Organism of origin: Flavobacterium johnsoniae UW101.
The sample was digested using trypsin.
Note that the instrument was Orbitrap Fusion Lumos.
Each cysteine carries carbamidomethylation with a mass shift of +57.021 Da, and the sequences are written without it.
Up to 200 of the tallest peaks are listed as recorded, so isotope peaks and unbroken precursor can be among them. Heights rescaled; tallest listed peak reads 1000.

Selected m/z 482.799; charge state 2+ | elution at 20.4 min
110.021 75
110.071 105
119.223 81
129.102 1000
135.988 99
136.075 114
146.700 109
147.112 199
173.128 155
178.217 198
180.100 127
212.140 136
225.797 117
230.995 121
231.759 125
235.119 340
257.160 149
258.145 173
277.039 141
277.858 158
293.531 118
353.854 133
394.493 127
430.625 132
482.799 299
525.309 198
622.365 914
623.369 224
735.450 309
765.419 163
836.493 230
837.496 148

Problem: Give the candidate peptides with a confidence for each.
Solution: KTLPHLQK
Assignment confidence: confident

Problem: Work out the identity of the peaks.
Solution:
| m/z | ion |
|---|---|
| 147.112 | y1 |
| 525.309 | y4 |
| 622.365 | y5 |
| 735.450 | y6 |
| 836.493 | y7 |
| 129.102 | y1-H2O |
| 257.160 | y2-H2O |
| 258.145 | y2-NH3 |
| 212.140 | b2-H2O |
| 482.799 | parent++ |
| 110.071 | imm. H |
| 623.369 | y5 M+1 |
| 837.496 | y7 M+1 |

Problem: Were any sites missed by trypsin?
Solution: 1; cleavage was missed after K1.